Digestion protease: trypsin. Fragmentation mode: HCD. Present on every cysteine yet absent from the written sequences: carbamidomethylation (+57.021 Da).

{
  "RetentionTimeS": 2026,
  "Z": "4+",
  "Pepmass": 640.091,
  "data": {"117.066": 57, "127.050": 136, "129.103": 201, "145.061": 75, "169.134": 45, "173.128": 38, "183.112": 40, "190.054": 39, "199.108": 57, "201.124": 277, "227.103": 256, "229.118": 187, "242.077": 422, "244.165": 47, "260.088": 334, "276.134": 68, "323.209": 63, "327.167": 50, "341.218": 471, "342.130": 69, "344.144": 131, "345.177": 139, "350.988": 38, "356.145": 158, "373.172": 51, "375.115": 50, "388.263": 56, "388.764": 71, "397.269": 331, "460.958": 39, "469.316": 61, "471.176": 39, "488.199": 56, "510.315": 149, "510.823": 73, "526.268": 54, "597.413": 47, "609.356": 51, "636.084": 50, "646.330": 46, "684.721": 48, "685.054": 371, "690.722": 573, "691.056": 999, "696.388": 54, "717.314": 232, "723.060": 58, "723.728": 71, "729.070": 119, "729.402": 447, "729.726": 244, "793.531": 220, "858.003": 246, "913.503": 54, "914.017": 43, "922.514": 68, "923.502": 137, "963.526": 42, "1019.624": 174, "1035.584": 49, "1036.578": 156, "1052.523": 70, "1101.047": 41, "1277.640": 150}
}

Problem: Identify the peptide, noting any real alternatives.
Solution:
- GSDLDPEEPIKVEEPEPVKKPPK (confidence 0.99)

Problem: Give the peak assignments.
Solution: 117.066 (a_2) | 127.050 (b_2-H2O) | 129.103 (y_1-H2O) | 145.061 (b_2) | 199.108 (int. PE-CO) | 201.124 (int. DL-CO) | 227.103 (int. PE) | 229.118 (int. DL) | 242.077 (b_3-H2O) | 244.165 (y_2) | 260.088 (b_3) | 323.209 (y_3-H2O) | 341.218 (y_3) | 342.130 (int. DPE) | 344.144 (int. DLD) | 345.177 (a_4) | 356.145 (int. PEE) | 373.172 (b_4) | 397.269 (y_7 2+) | 469.316 (y_4) | 471.176 (int. DPEE) | 488.199 (b_5) | 510.315 (y_9 2+) | 597.413 (y_5) | 690.722 (y_18 3+) | 691.056 (y_18 3+ isotope) | 696.388 (int. PIKVEE) | 729.070 (y_19 3+) | 793.531 (y_7) | 858.003 (y_15 2+) | 914.017 (y_16-NH3 2+) | 1019.624 (y_9) | 1035.584 (y_18 2+)